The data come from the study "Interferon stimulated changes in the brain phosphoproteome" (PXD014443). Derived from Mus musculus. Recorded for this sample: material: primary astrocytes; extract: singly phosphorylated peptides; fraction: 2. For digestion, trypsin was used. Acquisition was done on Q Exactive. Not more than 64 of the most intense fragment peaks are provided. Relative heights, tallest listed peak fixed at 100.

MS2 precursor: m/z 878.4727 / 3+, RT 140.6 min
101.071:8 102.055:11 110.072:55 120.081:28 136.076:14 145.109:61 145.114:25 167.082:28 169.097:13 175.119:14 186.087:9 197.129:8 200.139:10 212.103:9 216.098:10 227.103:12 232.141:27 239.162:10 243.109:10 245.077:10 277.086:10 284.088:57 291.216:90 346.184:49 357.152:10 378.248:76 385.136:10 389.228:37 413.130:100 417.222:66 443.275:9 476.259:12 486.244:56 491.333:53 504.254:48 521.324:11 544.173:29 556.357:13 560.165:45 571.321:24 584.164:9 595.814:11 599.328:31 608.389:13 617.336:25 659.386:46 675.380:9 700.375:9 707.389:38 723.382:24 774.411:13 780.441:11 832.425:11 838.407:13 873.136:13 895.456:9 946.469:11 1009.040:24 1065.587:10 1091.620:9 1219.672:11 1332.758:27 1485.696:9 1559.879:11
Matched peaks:
291.216  y1
378.248  y2
417.222  b3
145.109  whole tag
486.244  b4-H2O
491.333  y3
346.184  b2
504.254  b4
389.228  a3
599.328  b5-H2O
232.141  b1
1332.758  y10
617.336  b5
1009.040  y16++
476.259  a4
1219.672  y9
102.055  E immonium
780.441  y12++
1559.879  y12
832.425  b7
946.469  b8
357.152  int NNQ
1065.587  y17++
245.077  int ED
216.098  int TN
243.109  int NQ
700.375  b6-H2O
186.087  int NA
1091.620  y8
101.071  Q immonium
Rank 1: (+144.10)-SNASLTNNQNLIQSLREDLSK(+144.10)
Est. probability: 0.99
Cleavages seen: 14 of 20
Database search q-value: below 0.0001
Source protein: Nucleoprotein TPR (Tpr, F6ZDS4)
Location: 1459-1479
Organism: Mus musculus
Measured neutral mass: 2632.396 Da